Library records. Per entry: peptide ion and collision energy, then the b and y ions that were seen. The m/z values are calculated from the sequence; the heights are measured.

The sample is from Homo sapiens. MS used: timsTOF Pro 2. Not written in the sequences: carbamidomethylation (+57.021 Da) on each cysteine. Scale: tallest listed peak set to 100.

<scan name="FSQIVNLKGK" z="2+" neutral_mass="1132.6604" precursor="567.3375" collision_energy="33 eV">
<mz_values>204.13 235.11 332.23 363.17 445.31 476.25 559.36 575.32 658.42 689.36 771.51 899.57 986.60 987.56</mz_values>
<intensity_values>40 54 20 32 24 27 53 44 31 18 100 67 59 31</intensity_values>
<ann>"y2" "b2" "y3" "b3" "y4" "b4" "y5" "b5" "y6" "b6" "y7" "y8" "y9" "b9"</ann>
</scan>

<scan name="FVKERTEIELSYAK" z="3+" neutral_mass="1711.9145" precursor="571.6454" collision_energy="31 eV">
<mz_values>247.14 375.24 381.21 445.74 468.25 502.28 527.28 566.80 581.33 605.33 623.35 666.86 669.85 710.37 733.90 748.39 783.43 783.91 823.46 890.47 952.50 1003.56 1053.55 1132.60 1332.72</mz_values>
<intensity_values>16 21 14 20 3 17 18 28 11 19 17 15 20 2 100 23 22 16 26 14 13 8 8 7 10</intensity_values>
<ann>"b2" "b3" "y3" "b7 2+" "y4" "b8 2+" "y9 2+" "b9 2+" "y5" "y10 2+" "b10 2+" "b11 2+" "y11 2+" "y6" "y12 2+" "b12 2+" "y13 2+" "b13 2+" "y7" "b7" "y8" "b8" "y9" "b9" "b11"</ann>
</scan>

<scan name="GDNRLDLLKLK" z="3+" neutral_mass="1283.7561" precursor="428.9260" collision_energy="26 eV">
<mz_values>388.29 443.20 501.38 556.28 556.86 614.37 614.46 671.31 784.39 897.48</mz_values>
<intensity_values>66 62 90 97 65 96 82 81 100 43</intensity_values>
<ann>"y3" "b4" "y4" "b5" "y9 2+" "y10 2+" "y5" "b6" "b7" "b8"</ann>
</scan>

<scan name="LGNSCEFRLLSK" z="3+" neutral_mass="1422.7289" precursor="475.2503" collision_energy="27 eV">
<mz_values>347.23 382.24 460.31 482.72 526.78 570.30 616.41 627.32 655.83 763.48 892.53 964.43 1052.56 1077.51 1139.59</mz_values>
<intensity_values>24 28 28 35 25 48 26 36 100 14 36 15 8 45 25</intensity_values>
<ann>"y3" "y6 2+" "y4" "b8 2+" "y8 2+" "y9 2+" "y5" "y10 2+" "y11 2+" "y6" "y7" "b8" "y8" "b9" "y9"</ann>
</scan>

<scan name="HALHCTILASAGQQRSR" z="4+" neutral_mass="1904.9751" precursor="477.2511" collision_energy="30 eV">
<mz_values>322.19 445.23 459.25 473.75 480.75 537.29 593.84 644.36 720.32 889.46</mz_values>
<intensity_values>8 73 30 22 100 88 66 42 22 18</intensity_values>
<ann>"b3" "y8 2+" "b4" "b8 2+" "y9 2+" "y10 2+" "y11 2+" "y12 2+" "b6" "y8"</ann>
</scan>

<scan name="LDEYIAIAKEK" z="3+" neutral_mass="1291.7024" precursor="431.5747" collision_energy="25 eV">
<mz_values>276.16 358.16 404.25 475.29 509.28 521.22 588.37 590.32 659.41 772.49 935.56</mz_values>
<intensity_values>64 77 46 49 35 49 68 84 100 42 68</intensity_values>
<ann>"y2" "b3" "y3" "y4" "b9 2+" "b4" "y5" "y10 2+" "y6" "y7" "y8"</ann>
</scan>

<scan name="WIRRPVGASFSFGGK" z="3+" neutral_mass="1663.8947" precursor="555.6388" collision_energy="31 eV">
<mz_values>261.16 300.17 408.22 495.26 512.30 527.27 585.83 612.37 629.35 642.32 702.88 729.36 731.39 759.90 800.39 857.42 936.55 956.48 1053.54 1170.65</mz_values>
<intensity_values>62 60 47 54 11 55 71 29 59 66 59 48 99 100 23 28 23 39 28 12</intensity_values>
<ann>"y3" "b2" "y4" "y5" "b9 2+" "y11 2+" "b10 2+" "b4" "b11 2+" "y6" "b12 2+" "y7" "b13 2+" "b14 2+" "y8" "y9" "b8" "y10" "y11" "b10"</ann>
</scan>

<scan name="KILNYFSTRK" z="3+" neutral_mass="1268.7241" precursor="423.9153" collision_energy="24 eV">
<mz_values>303.21 319.68 404.26 458.24 469.31 491.29 514.78 571.32 632.38 638.36 801.43 915.47 1028.55</mz_values>
<intensity_values>55 6 50 80 54 38 65 100 26 53 48 33 62</intensity_values>
<ann>"y2" "y5 2+" "y3" "y7 2+" "b4" "y4" "y8 2+" "y9 2+" "b5" "y5" "y6" "y7" "y8"</ann>
</scan>

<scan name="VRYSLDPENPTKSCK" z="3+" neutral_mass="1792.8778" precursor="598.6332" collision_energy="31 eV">
<mz_values>367.70 394.18 417.71 480.74 522.27 530.76 588.27 619.36 623.32 688.33 720.37 734.38 834.41 960.48 963.46 1074.52</mz_values>
<intensity_values>81 34 100 55 44 42 74 57 29 42 23 46 30 38 24 10</intensity_values>
<ann>"b6 2+" "y3" "y7 2+" "b8 2+" "y4" "y9 2+" "y10 2+" "b5" "y5" "y12 2+" "y6" "b6" "y7" "b8" "y8" "b9"</ann>
</scan>

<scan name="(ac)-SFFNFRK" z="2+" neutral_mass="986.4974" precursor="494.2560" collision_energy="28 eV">
<mz_values>277.12 303.21 424.19 450.28 538.23 564.33 711.39 841.40 858.46</mz_values>
<intensity_values>32 17 21 30 18 91 100 17 44</intensity_values>
<ann>"b2" "y2" "b3" "y3" "b4" "y4" "y5" "b6" "y6"</ann>
</scan>